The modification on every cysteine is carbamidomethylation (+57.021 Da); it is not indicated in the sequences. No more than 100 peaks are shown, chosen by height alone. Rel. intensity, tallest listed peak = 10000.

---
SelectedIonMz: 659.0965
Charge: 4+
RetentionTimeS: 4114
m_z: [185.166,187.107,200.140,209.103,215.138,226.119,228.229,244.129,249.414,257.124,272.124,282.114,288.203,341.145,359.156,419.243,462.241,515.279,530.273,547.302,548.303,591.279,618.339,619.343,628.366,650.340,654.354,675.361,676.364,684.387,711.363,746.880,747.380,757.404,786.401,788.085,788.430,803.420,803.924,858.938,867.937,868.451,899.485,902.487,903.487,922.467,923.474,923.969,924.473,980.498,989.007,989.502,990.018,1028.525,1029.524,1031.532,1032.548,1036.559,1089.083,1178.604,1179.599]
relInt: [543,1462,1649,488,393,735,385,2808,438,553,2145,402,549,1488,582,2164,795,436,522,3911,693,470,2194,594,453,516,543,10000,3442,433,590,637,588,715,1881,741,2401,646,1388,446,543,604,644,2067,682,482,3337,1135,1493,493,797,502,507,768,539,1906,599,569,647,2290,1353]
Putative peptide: DGVSVAKEIELADKFENLGAQMIR - 99%
Molecular formula: C114H189N31O38S; Calculated monoisotopic mass: 2632.3531 Da; Error: +1.5 ppm; Matched intensity: 72%; Backbone bonds with an ion: 16 of 23; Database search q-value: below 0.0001; Species: Caulobacter vibrioides; Order not fixed by the main ion series: D1-V3, V5-K7, D13-K14, N17-L18, I23-R24
Peak assignments:
288.203 y2+
419.243 y3+
547.302 y4+
618.339 y5+
675.361 y6+
902.487 y8+
1031.532 y9+
1178.604 y10+
711.363 y12++
746.880 y13++
803.420 y14++
867.937 y15++
989.007 y17++
788.085 y21+++
272.124 b3+
359.156 b4+
786.401 b8+
899.485 b9+
1028.525 b10+
530.273 y4-NH3+
858.938 y15-H2O++
980.498 y17-NH3++
341.145 b4-H2O+
244.129 a3+
187.107 int VS
200.140 int AK
257.124 int GAQ
548.303 y4+ isotope
619.343 y5+ isotope
676.364 y6+ isotope
747.380 y13++ isotope
903.487 y8+ isotope
989.502 y17++ isotope
1029.524 b10+ isotope
1179.599 y10+ isotope

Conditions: Origin (species): Caulobacter vibrioides. Recorded for this sample: strain: NA1000 derivative; material: cells; extract: anti-FLAG co-immunoprecipitation after formaldehyde crosslinking. Protease used: trypsin. Instrument: Q Exactive Plus; fragmentation: HCD.